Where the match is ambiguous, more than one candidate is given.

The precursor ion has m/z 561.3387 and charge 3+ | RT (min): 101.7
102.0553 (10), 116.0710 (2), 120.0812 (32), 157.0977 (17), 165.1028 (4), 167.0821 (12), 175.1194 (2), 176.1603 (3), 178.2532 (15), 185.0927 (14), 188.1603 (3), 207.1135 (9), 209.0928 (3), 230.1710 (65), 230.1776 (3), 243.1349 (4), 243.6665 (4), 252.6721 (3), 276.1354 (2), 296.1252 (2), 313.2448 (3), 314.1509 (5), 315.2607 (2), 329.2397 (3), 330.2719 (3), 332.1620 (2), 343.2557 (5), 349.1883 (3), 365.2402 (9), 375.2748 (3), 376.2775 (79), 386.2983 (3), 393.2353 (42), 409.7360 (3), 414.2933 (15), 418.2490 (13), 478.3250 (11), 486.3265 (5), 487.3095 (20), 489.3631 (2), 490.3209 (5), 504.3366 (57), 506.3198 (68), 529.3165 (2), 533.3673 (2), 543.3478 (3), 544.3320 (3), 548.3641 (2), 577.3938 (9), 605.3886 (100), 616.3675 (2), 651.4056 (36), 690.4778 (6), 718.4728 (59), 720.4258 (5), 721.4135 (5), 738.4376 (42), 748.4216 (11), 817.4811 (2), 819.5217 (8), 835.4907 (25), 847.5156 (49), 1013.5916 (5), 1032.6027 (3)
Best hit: [TMT6plex]-YIVLEPSFQK[TMT6plex]
Match confidence: near certain, 99%
Formula: C75[13C]8H130N14[15N]2O20; Precursor error: +5.1 ppm; Explained intensity: 87%; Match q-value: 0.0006; Measured neutral mass: 1680.994 Da; Stretches of unproven order: none
Annotated peaks: 102.0553 Imm-E | 120.0812 Imm-F | 157.0977 internal-PS-CO | 167.0821 internal-PS-H2O | 185.0927 internal-PS | 230.1710 intact tag | 243.1349 internal-LE | 252.6721 y2 2+ | 276.1354 internal-FQ | 314.1509 internal-PSF-H2O | 332.1620 internal-PSF | 365.2402 a1 | 376.2775 y1 | 393.2353 b1 | 409.7360 y5-NH3 2+ | 418.2490 y5 2+ | 478.3250 a2 | 486.3265 y2-H2O | 487.3095 y2-NH3 | 504.3366 y2 | 506.3198 b2 | 577.3938 a3 | 605.3886 b3 | 651.4056 y3 | 690.4778 a4 | 718.4728 b4 | 720.4258 y4-H2O | 721.4135 y4-NH3 | 738.4376 y4 | 817.4811 y5-H2O | 819.5217 a5 | 835.4907 y5 | 847.5156 b5 | 1013.5916 b7-H2O

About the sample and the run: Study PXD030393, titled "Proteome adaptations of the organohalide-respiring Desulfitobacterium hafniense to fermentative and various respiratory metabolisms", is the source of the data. The biological material was derived from Desulfitobacterium hafniense DCB-2. Sample conditions: strain: DCB-2; material: cells; extract: OFF-Gel peptide fraction; fraction: 06. Enzymatic digestion was performed using trypsin. Spectra from Orbitrap Fusion Lumos, fragmentation method HCD.